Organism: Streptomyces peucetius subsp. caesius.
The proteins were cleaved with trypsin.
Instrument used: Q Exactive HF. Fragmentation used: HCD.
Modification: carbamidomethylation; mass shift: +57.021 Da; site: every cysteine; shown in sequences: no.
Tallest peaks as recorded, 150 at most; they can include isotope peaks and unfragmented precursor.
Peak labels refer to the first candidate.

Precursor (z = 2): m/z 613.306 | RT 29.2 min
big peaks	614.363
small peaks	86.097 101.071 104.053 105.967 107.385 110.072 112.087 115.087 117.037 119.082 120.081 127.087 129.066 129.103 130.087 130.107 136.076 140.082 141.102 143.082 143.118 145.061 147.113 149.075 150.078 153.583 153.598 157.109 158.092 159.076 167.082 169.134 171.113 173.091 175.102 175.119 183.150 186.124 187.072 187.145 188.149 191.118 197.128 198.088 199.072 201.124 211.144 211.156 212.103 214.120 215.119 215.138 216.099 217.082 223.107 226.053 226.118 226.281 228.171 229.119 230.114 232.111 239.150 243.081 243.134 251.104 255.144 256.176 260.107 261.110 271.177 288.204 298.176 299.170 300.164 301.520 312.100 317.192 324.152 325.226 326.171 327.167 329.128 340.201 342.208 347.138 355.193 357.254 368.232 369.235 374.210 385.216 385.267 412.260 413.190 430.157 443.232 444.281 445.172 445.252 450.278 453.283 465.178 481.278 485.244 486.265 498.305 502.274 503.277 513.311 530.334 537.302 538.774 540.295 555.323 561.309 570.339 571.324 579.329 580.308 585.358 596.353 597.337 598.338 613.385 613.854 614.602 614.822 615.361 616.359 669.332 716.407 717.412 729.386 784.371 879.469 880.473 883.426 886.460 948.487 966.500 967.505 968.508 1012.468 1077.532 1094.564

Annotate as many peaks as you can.
- y(1), 175.119
- y(3), 317.192
- y(4), 445.252
- y(5), 502.274
- y(7), 716.407
- y(8), 879.469
- y(9), 966.500
- y(10), 1094.564
- b(2), 260.107
- b(3), 347.138
- y(1)-H2O, 157.109
- y(1)-NH3, 158.092
- y(3)-NH3, 300.164
- y(5)-NH3, 485.244
- y(9)-H2O, 948.487
- y(10)-NH3, 1077.532
- y(10)-H2O 2+, 538.774
- b(2)-NH3, 243.081
- b(3)-H2O, 329.128
- a(2), 232.111
- internal IGQ, 299.170
- Imm-L/I, 86.097
- Imm-Q, 101.071
- Imm-M, 104.053
- Imm-R-NH3, 112.087
- Imm-Y, 136.076
- b(2) isotope, 261.110
- y(5) isotope, 503.277
- y(7) isotope, 717.412
- y(8) isotope, 880.473
- y(9) isotope, 967.505
- y(9) 2nd isotope, 968.508

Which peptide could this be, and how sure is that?
MQSYTIGQAAR
Assignment confidence: near certain

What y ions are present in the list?
y1, y3, y4, y5, y7, y8, y9 and y10.

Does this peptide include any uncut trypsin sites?
No missed sites.

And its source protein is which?
Helix-turn-helix transcriptional regulator (OGH68_29900, A0ABY6IE29), residues 1 to 11.